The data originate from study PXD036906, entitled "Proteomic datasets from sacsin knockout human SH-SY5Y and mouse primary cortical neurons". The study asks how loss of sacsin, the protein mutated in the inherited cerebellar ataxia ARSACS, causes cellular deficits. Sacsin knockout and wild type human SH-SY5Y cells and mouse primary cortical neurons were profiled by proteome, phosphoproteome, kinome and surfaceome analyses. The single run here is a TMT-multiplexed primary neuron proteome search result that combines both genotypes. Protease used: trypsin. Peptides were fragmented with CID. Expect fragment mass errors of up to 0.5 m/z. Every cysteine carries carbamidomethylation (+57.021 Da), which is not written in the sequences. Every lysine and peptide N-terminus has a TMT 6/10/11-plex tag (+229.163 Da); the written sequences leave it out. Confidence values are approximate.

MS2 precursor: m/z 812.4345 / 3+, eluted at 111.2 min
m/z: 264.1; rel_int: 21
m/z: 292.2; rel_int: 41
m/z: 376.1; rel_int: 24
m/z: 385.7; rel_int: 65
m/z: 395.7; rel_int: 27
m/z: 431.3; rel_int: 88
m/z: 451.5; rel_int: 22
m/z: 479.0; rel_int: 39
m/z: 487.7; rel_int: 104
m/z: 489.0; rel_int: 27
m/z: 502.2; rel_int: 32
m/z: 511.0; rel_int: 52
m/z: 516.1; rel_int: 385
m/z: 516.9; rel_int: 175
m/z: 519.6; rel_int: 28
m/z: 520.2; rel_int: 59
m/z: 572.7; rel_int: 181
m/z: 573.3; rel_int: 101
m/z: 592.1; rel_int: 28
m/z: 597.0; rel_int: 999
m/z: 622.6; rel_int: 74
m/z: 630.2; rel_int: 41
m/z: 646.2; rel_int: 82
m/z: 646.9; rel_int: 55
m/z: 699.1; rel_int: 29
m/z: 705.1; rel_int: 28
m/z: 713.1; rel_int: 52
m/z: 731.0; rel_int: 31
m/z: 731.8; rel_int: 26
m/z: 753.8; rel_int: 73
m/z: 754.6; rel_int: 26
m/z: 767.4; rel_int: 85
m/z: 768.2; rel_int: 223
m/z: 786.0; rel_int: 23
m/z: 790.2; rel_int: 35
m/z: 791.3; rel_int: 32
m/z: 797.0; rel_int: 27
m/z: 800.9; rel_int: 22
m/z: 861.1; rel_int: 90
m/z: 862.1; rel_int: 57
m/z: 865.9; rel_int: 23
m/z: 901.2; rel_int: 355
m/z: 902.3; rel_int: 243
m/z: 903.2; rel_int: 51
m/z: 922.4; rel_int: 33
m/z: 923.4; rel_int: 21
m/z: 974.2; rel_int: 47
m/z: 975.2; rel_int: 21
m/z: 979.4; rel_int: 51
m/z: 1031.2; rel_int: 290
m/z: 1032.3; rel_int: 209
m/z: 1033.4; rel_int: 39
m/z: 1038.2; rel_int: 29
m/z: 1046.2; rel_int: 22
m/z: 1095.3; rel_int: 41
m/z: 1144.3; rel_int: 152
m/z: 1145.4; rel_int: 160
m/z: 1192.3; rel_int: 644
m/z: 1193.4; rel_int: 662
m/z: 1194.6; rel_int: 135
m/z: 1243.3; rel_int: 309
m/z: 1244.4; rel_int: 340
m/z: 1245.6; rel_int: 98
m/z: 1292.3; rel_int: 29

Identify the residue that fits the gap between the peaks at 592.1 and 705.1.
Difference 113.0, in line with leucine or isoleucine (L/I) (residue mass 113.1).

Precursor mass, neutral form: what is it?
By the relation M = (m/z − 1.00728) × 3, M is 2434.282 Da.

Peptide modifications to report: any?
Negative.

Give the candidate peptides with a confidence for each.
- DWVCALGLVPGHPVLLSGCR | 99%

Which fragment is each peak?
y11^2 (597.0), y11 (1192.3), b7^2 (516.1), y8 (901.2), b9 (1243.3), b7 (1031.2), y8 M+1 (902.3), b12^2 (768.2), b7 M+1 (1032.3), b8^2 (572.7), b8 (1144.3), y14^3 or b6^2 (487.7), b5 (861.1), y12^3 or b5^2 (431.3), y12^2 (646.2), b5 M+1 (862.1), b6 (974.2), b3 (630.2), y10 (1095.3), y4 (479.0), b4 (790.2), b15^2 (922.4), b11^2 (699.1), y9 (1038.2), y5 (592.1), y6 (705.1), b14^2 (865.9), b6 M+1 (975.2)

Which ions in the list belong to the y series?
y4, y5, y6, y8, y9, y10, y11 and y12.

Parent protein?
Kinesin-like protein KIF21A (Kif21a, Q9QXL2), residues 1583 to 1602.

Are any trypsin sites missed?
Zero.